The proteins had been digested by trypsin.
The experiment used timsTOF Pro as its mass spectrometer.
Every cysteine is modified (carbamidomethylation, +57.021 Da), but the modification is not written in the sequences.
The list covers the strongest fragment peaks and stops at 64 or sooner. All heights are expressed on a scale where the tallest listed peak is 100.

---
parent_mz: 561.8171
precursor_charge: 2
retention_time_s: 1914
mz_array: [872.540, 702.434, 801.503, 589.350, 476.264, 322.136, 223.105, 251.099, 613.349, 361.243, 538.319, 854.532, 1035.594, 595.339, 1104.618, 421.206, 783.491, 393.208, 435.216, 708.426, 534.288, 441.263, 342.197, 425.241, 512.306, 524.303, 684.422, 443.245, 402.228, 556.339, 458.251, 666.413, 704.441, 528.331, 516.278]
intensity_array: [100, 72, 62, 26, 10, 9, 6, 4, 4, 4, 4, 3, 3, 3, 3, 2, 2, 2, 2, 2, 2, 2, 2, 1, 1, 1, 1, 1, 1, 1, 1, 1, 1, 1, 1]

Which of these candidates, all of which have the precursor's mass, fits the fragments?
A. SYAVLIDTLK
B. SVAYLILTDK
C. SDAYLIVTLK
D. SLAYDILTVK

SYAVLIDTLK, candidate A. Compare the matched b and y ions: 11 for A, 6 for B, 2 for C and 2 for D.

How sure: 0.99
Fragment matches: y(8) = 872.540 | y(6) = 702.434 | y(7) = 801.503 | y(5) = 589.350 | y(4) = 476.264 | b(3) = 322.136 | a(2) = 223.105 | b(2) = 251.099 | y(3) = 361.243 | y(8)-H2O = 854.532 | y(9) = 1035.594 | b(4) = 421.206 | y(7)-H2O = 783.491 | a(4) = 393.208 | b(5) = 534.288 | LID internal = 342.197 | y(6)-H2O = 684.422 | LIDT internal = 443.245 | y(4)-H2O = 458.251 | b(5)-H2O = 516.278